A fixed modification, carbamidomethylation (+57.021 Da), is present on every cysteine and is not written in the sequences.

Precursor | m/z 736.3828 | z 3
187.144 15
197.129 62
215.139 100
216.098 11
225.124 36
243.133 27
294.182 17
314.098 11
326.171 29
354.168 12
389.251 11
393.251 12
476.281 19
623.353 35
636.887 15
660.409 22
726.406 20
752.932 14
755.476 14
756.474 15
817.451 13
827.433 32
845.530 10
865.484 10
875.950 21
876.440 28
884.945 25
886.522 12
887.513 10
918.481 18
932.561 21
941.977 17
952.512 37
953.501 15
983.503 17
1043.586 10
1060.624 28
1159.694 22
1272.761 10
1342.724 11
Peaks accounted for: 294.182 is y2 | 393.251 is y3 | 197.129 is y3^2+ | 660.409 is y6 | 845.530 is y8 | 932.561 is y9 | 1060.624 is y10 | 1159.694 is y11 | 1272.761 is y12 | 636.887 is y12^2+ | 752.932 is y14^2+ | 817.451 is y15^2+ | 918.481 is y17^2+ | 243.133 is b2 | 1043.586 is y10-NH3 | 225.124 is b2-H2O | 354.168 is b3-H2O | 215.139 is a2 | 216.098 is int QS
Peptide call: ELESDETMLVQSGKPVAVFK (confidence 99%)
Modifications: none
Chemical formula: C97H159N23O33S
Error: +3.4 ppm
Intensity explained: 53%
Cleavages seen: 12 of 19
Precursor neutral mass: 2206.127 Da
Residues the ladder does not order: E1-L2, S4-D5, T7-M8, G13-K14, P15-A17, F19-K20

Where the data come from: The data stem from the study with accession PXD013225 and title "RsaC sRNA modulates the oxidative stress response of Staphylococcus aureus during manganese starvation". Sample species: Staphylococcus aureus. Conditions of this sample: material: cytoplasmic proteins; method: label-free nanoLC-MS/MS. The proteins underwent trypsin digestion.